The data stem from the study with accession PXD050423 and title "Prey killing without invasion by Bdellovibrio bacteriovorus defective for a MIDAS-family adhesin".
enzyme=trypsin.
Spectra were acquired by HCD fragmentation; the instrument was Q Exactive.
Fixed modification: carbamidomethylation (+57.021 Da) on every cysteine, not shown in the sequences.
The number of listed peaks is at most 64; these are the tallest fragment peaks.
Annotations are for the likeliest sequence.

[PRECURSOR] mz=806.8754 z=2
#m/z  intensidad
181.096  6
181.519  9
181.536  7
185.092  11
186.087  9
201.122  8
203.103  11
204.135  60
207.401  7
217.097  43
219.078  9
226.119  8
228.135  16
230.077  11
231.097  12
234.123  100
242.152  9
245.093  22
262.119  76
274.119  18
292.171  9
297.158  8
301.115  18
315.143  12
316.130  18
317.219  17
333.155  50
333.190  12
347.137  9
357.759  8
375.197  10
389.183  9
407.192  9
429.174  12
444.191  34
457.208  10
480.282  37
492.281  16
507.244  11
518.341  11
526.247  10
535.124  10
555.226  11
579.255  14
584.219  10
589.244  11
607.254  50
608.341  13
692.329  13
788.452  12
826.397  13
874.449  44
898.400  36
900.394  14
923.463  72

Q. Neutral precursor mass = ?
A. Take the m/z, subtract 1.00728, multiply what remains by 2, and you get 1611.736 Da.

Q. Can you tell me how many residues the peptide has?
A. The peptide is 15 residues long.

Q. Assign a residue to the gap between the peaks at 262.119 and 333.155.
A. The match is alanine (A): gap 71.036, residue mass 71.037.

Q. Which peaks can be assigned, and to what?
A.
- int PS, 185.092
- int AGG, 186.087
- y(2), 204.135
- int SM, 219.078
- int QP, 226.119
- int GGD, 230.077
- a(2), 234.123
- b(2)-NH3, 245.093
- b(2), 262.119
- int GDQ, 301.115
- b(3)-H2O, 315.143
- b(3)-NH3, 316.130
- y(3), 317.219
- b(3), 333.155
- int SMQ, 347.137
- int QPSM, 444.191
- y(4), 480.282
- int PSMQY, 607.254
- y(5), 608.341
- y(8), 923.463

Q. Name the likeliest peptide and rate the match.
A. NFAGGDQPSMQYIGK
Confidence: 99%

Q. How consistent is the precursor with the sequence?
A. A theoretical m/z of 806.8748 puts the error at +0.7 ppm.

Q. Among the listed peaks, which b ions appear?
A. b2 and b3.

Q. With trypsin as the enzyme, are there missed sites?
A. The peptide contains none.

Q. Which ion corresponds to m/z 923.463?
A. The ion y(8) gives the peak at m/z 923.463; it corresponds to the last 8 residues (PSMQYIGK), charge 1+.